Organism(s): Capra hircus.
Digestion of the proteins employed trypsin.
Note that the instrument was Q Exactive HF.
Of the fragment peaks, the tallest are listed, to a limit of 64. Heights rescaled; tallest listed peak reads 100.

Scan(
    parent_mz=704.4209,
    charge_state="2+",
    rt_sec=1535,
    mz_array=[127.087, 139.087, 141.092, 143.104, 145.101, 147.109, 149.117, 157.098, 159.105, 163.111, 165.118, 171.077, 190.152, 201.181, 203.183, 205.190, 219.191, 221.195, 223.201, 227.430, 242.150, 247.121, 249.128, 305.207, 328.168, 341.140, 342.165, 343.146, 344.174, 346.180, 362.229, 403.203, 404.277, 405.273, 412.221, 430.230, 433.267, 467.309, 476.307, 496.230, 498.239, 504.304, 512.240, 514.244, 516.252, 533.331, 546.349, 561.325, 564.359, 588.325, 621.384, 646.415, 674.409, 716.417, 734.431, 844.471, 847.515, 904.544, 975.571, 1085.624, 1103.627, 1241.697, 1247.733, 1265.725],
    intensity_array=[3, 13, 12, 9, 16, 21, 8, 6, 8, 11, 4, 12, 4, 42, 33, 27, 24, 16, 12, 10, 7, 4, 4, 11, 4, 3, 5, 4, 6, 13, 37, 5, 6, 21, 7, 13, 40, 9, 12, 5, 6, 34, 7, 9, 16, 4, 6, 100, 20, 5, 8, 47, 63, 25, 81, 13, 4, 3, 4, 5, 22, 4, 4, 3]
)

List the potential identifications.
[iTRAQ8plex]-GAAGLP[Oxidation]GP[Oxidation]K[iTRAQ8plex]
Confidence in the match: 90%

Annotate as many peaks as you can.
internal P[Oxidation]G (171.077) | internal AGL (242.150) | b1 (362.229) | a2 (405.273) | b2 (433.267) | a3 (476.307) | b3 (504.304) | a4 (533.331) | y2-18 (546.349) | b4 (561.325) | y2 (564.359) | y3 (621.384) | a5 (646.415) | b5 (674.409) | y4-18 (716.417) | y4 (734.431) | b7 (844.471) | y5 (847.515) | y6 (904.544) | y7 (975.571)